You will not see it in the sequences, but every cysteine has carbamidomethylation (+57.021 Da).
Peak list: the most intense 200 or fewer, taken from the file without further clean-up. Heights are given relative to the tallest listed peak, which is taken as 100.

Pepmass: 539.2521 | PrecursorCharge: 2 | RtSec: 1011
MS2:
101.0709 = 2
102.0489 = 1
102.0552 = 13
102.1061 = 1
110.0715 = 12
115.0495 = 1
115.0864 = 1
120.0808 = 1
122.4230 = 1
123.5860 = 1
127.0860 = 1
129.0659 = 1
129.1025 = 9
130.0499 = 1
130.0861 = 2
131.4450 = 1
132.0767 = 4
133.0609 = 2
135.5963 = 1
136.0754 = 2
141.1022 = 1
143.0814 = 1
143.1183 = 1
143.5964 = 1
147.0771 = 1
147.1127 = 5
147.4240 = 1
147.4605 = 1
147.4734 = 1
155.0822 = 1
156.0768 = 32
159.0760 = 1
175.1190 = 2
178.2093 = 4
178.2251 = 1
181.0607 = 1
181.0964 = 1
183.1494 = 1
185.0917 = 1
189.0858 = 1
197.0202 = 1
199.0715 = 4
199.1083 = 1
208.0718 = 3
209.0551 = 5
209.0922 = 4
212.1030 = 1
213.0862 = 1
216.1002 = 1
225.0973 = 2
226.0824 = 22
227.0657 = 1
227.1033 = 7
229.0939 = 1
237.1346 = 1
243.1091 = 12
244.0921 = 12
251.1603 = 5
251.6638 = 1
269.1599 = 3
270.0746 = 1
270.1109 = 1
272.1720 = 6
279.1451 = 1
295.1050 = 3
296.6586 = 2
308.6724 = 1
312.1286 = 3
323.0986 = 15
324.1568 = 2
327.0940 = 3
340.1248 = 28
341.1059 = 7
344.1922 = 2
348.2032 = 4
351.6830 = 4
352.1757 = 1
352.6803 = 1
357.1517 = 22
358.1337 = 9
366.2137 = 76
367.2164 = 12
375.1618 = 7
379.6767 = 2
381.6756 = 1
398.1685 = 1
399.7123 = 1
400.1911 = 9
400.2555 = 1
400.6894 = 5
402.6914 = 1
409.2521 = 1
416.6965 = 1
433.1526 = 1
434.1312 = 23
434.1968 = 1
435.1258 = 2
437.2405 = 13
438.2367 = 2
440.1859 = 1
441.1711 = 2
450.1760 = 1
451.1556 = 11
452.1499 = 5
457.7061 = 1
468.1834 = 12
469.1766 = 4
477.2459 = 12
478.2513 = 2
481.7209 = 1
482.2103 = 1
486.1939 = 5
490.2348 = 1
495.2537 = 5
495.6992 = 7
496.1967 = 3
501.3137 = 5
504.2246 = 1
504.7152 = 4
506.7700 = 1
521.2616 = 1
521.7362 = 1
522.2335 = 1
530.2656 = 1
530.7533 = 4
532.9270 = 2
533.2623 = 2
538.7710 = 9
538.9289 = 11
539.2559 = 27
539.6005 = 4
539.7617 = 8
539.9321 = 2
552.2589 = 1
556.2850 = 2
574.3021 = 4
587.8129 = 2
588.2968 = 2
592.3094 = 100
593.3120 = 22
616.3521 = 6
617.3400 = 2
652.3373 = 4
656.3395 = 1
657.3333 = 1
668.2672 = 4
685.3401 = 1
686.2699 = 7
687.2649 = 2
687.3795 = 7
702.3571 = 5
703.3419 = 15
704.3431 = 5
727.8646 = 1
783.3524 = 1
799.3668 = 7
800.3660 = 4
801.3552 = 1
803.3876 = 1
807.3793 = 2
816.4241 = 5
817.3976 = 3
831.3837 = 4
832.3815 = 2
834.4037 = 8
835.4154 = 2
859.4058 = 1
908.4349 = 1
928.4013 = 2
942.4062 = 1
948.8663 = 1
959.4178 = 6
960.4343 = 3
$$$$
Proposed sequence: ENNQPEPLH, 0.99
Precursor error: +0.9 ppm; Share of listed intensity explained: 61%; Cleavages seen: 7 of 8; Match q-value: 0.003; Observed mass: 1076.490 Da; Residues the ladder does not order: E1-N2
Identified fragments:
  592.3094 y5
  366.2137 y3
  156.0768 y1
  340.1248 b3-H2O
  539.2559 precursor^2
  593.3120 y5 13C
  357.1517 int. NNQ
  226.0824 b2-H2O
  703.3419 y6-NH3
  437.2405 int. PEPL
  102.0552 a1
  468.1834 b4-H2O
  477.2459 y4-H2O
  110.0715 H immonium
  367.2164 y3 13C
  243.1091 int. NQ
  244.0921 b2
  358.1337 b3
  539.7617 precursor^2 13C
  834.4037 y7
  227.1033 int. PE
  341.1059 b3-NH3
  702.3571 y6-H2O
  486.1939 b4
  495.2537 y4
  704.3431 y6-NH3 13C
  348.2032 y3-H2O
  574.3021 y5-H2O
  351.6830 y6-H2O^2
  209.0922 int. PE-H2O
  269.1599 y2
  835.4154 y7 13C
  438.2367 int. PEPL 13C
  101.0709 Q immonium
  478.2513 y4-H2O 13C
  324.1568 int. PEP
  296.6586 y5^2
  229.0939 int. NN
  227.0657 b2-NH3
  352.1757 y6-NH3^2
  216.1002 a2
  352.6803 y6-NH3^2 13C
  199.1083 int. PE-CO

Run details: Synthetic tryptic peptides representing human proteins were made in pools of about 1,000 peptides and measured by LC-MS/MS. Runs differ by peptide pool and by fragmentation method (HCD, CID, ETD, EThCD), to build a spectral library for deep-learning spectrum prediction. Conditions of this sample: run type: standard; material: synthetic tryptic peptide pool. The mass spectrometer used was Orbitrap Fusion ETD, with HCD as the fragmentation method. No biological sample was used; the peptides were synthesised.